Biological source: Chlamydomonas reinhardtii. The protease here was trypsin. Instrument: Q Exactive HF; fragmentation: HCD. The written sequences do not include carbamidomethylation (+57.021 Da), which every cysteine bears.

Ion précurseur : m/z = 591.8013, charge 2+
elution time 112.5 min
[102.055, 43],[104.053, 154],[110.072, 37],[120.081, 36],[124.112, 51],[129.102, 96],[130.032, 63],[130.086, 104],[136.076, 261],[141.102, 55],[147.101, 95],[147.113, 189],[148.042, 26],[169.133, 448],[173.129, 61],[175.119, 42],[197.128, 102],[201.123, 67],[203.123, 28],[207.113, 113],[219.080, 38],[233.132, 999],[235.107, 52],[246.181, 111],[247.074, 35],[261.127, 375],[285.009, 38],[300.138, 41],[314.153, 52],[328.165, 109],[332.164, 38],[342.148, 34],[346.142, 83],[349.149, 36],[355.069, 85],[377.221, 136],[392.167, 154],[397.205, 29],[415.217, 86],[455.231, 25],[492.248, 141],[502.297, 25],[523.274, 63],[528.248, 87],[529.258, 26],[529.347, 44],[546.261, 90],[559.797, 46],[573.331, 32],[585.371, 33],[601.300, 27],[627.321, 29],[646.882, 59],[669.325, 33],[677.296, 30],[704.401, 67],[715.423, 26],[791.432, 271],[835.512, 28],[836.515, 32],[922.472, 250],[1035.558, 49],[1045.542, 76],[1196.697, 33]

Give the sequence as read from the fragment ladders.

Precursor at m/z 591.8013 and 2+, hence neutral mass 1181.588 Da.

From a start of water plus a proton (19.018), the y ions read from the C-terminal end:
y1 147.113: +128.095 = K
y2 246.181: +99.068 = V
y3 377.221: +131.040 = M
y4 492.248: +115.027 = D
y6 704.401: +212.153 = a mass that would fit L/I + V
y7 791.432: +87.031 = S
y8 922.472: +131.040 = M
y9 1035.558: +113.086 = L/I
Whole peptide (MH+) minus the last y ion: 147.04 = M(+15.99)

The b-ion series, read from the N-terminus, with a start of 1.007 (one proton):
b2 261.127: +260.120 = a mass that would fit L/I + M(+15.99), or P + Y
b3 392.167: +131.040 = M

These steps get as far as M(+15.99)LMS<212.153>DMVK, leaving the gaps open. Any L could be I.

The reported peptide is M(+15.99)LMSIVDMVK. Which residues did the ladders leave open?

- IV: calculated 212.152, observed 212.153
Whole peptide: calculated 1181.586 Da, measured 1181.588.

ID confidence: very strong
Fragment ions:
104.053  imm(M)
129.102  y1-H2O
130.086  y1-NH3
147.113  y1
173.129  SI-CO internal
197.128  b2-CH4SO
201.123  SI internal
219.080  MS internal
233.132  a2
246.181  y2
247.074  DM internal
261.127  b2
314.153  LMS-H2O internal
332.164  LMS internal
346.142  VDM internal
377.221  y3
392.167  b3
415.217  SIVD internal
492.248  y4
559.797  prec-CH4SO++
704.401  y6
791.432  y7
922.472  y8
1035.558  y9